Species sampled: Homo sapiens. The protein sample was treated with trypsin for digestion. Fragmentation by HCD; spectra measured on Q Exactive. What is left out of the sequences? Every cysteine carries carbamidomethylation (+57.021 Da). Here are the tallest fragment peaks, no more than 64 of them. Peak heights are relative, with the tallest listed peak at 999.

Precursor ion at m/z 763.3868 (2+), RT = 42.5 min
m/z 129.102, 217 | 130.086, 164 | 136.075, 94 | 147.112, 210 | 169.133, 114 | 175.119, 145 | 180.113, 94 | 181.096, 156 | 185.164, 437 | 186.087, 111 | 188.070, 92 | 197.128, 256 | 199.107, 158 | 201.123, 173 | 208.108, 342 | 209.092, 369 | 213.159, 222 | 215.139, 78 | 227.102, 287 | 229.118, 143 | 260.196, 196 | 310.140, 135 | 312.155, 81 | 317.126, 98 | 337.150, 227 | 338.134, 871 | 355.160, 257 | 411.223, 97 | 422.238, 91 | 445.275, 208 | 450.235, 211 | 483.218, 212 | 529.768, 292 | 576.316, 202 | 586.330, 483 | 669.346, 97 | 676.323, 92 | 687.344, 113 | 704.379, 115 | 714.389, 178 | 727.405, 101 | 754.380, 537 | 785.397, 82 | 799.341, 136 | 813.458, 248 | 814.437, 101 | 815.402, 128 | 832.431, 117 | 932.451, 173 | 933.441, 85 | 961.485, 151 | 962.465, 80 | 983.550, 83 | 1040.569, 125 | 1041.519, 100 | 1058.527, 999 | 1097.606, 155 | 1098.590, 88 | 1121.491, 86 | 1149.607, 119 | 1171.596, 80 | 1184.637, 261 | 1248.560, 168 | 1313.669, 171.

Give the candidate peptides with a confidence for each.
QPELPEQQMGQLK
Conf.: 0.99

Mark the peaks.
129.10 [y1-H2O], 130.09 [y1-NH3], 147.11 [y1], 186.09 [internal GQ], 199.11 [internal PE-CO], 208.11 [b2-H2O], 209.09 [b2-NH3], 227.10 [internal PE], 260.20 [y2], 317.13 [internal QMG], 337.15 [b3-H2O], 338.13 [b3-NH3], 355.16 [b3], 445.28 [y4], 450.24 [b4-H2O], 483.22 [internal PEQQ], 529.77 [y9++], 576.32 [y5], 676.32 [b6-H2O], 687.34 [y6-NH3], 704.38 [y6], 754.38 [precursor-H2O++], 815.40 [y7-NH3], 832.43 [y7], 932.45 [b8-H2O], 1058.53 [y9], 1121.49 [b10-NH3], 1248.56 [b11-H2O]

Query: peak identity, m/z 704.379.
The annotation at m/z 704.379 is y6, which stands for the last 6 residues (QMGQLK), charge 1+.

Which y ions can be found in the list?
y1, y2, y4, y5, y6, y7 and y9.